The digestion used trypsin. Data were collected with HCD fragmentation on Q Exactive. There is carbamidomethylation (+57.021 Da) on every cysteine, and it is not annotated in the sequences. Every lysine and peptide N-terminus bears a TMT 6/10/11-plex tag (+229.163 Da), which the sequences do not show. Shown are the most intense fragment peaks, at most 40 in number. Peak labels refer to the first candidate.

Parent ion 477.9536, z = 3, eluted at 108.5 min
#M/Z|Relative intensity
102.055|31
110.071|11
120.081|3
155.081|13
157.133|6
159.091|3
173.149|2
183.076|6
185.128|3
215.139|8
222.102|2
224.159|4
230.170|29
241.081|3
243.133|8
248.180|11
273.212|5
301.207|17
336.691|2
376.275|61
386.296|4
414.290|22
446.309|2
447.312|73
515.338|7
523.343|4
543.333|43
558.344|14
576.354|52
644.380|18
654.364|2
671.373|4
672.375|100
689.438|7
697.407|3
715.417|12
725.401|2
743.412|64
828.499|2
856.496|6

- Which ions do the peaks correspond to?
  y(1) +K = 376.275, y(2) +A = 447.312, y(2)++ = 224.159, y(3) +E = 576.354, y(4) +L = 689.438, b(1) +A = 301.207, b(2) +L = 414.290, b(3) +E = 543.333, b(4) +E = 672.375, b(5) +A = 743.412, b(6) +L = 856.496, y(3)-H2O = 558.344, b(4)-H2O = 654.364, b(5)-H2O = 725.401, a(1) = 273.212, a(2) = 386.296, a(3) = 515.338, a(4) = 644.380, a(5) = 715.417, a(6) = 828.499, internal AL-CO = 157.133, internal AL = 185.128, internal LE-CO = 215.139, internal LE = 243.133, imm(E) = 102.055, intact tag = 230.170

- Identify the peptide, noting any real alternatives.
  ALEEALEAK
Estimated probability: 99%

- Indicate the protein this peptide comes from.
  Myosin-10 (Myh10, Q61879), residues 1491 to 1499; it is shared, with other genes numbering 1.

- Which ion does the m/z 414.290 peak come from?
  The peak at m/z 414.290 is assigned to b(2), which represents the first 2 residues (AL), charge 1+.